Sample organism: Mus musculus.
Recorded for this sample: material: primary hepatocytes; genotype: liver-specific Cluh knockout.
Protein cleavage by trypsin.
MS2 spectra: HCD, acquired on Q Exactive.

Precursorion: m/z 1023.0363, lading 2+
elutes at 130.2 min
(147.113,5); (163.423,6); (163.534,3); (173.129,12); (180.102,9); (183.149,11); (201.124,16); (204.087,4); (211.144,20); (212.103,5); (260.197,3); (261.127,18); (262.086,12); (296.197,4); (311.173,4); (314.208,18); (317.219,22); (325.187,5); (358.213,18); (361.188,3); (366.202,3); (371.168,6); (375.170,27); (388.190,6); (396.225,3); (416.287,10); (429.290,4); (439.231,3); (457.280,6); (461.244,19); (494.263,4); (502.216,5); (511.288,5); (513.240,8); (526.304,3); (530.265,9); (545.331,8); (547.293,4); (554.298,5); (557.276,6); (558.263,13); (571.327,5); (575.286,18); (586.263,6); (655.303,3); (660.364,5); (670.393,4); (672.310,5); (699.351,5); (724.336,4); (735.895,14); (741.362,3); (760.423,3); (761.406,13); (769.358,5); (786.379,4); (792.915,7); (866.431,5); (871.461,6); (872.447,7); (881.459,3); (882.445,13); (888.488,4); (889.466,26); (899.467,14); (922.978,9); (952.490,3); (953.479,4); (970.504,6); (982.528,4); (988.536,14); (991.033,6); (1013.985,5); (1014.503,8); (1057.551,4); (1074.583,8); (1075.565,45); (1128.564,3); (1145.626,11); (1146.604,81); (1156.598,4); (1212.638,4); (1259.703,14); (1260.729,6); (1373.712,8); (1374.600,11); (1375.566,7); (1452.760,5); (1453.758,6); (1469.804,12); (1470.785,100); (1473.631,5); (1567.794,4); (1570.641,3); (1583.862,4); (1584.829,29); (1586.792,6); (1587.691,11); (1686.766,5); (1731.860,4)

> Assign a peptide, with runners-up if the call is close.
TVLM[Oxidation]NPNIASVQTN[Deamidated]EVGLK
Estimated probability: 0.99

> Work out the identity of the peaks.
y14: 1470.79
y11: 1146.60
y10: 1075.57
y15: 1584.83
LM[Oxidation]N internal: 375.17
y8: 889.47
y3: 317.22
b4: 461.24
LM[Oxidation] internal: 261.13
b5: 575.29
b3: 314.21
b2: 201.12
y14^2: 735.90
b8: 899.47
y9: 988.54
b5-NH3: 558.26
b8-NH3: 882.45
y7: 761.41
a2: 173.13
M[Oxidation]N internal: 262.09
y4: 416.29
y17^2: 922.98
y5: 545.33
y15^2: 792.92
y14-NH3: 1453.76
b9: 970.50
y8-H2O: 871.46
b5-H2O: 557.28
prec-CH4SO^2: 991.03
NP internal: 212.10
y6: 660.36
b5-CH4SO: 511.29
b7-NH3: 769.36
PNI internal: 325.19
y1: 147.11
y16^2: 866.43
y14-H2O: 1452.76
a5: 547.29
y16: 1731.86
b9-NH3: 953.48
b3-H2O: 296.20
b7: 786.38
y15-NH3: 1567.79
b11: 1156.60
NPNI internal: 439.23
b9-H2O: 952.49
b8-H2O: 881.46
y2: 260.20
PNIA internal: 396.23

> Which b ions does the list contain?
b2, b3, b4, b5, b7, b8, b9 and b11.

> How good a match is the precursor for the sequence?
m/z (calc) = 1023.0328; error = +3.4 ppm.

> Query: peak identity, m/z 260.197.
m/z 260.197 is labelled y2, which refers to the last 2 residues (LK), charge 1+.

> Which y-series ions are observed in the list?
y1, y2, y3, y4, y5, y6, y7, y8, y9, y10, y11, y14, y15, y16 and y17.